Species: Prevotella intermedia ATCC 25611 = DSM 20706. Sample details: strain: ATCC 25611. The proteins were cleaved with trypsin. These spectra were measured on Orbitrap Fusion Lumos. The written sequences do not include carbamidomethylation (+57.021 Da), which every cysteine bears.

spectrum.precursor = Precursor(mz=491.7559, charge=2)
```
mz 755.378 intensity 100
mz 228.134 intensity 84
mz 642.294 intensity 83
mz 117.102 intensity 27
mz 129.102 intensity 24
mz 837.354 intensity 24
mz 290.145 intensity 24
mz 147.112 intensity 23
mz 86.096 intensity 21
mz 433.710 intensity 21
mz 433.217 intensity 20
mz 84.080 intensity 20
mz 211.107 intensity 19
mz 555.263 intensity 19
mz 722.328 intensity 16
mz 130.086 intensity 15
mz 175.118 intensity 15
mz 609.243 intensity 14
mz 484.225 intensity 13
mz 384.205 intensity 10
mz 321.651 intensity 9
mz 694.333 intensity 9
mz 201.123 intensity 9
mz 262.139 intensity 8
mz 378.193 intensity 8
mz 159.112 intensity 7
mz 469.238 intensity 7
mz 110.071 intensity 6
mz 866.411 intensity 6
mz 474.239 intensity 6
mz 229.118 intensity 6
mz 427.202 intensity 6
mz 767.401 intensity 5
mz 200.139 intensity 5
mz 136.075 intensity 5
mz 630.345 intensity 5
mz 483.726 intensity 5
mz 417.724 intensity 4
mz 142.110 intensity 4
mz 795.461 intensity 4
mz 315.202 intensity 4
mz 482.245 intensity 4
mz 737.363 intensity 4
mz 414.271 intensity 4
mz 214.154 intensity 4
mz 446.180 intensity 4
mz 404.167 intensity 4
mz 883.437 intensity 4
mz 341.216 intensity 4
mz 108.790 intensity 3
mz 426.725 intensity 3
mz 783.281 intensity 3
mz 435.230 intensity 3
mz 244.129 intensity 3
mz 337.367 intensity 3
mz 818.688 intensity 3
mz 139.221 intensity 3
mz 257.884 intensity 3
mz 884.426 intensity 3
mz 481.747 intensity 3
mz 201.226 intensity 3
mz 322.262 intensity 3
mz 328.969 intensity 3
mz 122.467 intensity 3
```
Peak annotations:
- L/I immonium, 86.10
- H immonium, 110.07
- y1, 175.12
- a2, 200.14
- IS internal, 201.12
- b2-NH3, 211.11
- b2, 228.13
- y2, 290.15
- y6^2, 321.65
- b3, 341.22
- y7^2, 378.19
- y3, 427.20
- y8-H2O^2, 433.22
- y8-NH3^2, 433.71
- y4, 484.23
- y5, 555.26
- y6, 642.29
- y7-H2O, 737.36
- y7, 755.38
- y8-NH3, 866.41
- y8, 883.44
Suggested sequence: VQISAGHDR
Chance of being right: 99%
Modifications: none
Formula: C40H67N15O14
Monoisotopic mass: 981.4992 Da
Mass error: -2.0 ppm
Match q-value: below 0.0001
Source protein: 2-amino-3-ketobutyrate coenzyme A ligase (kbl, A0A2G9II59)
Protein's organism: Prevotella intermedia
Stretches of unproven order: none
Likely interfering peptide: CREYLDK (2+), giving y1 147.11, y2 262.14, b3 446.18, b4 609.24, b5 722.33, b6 837.35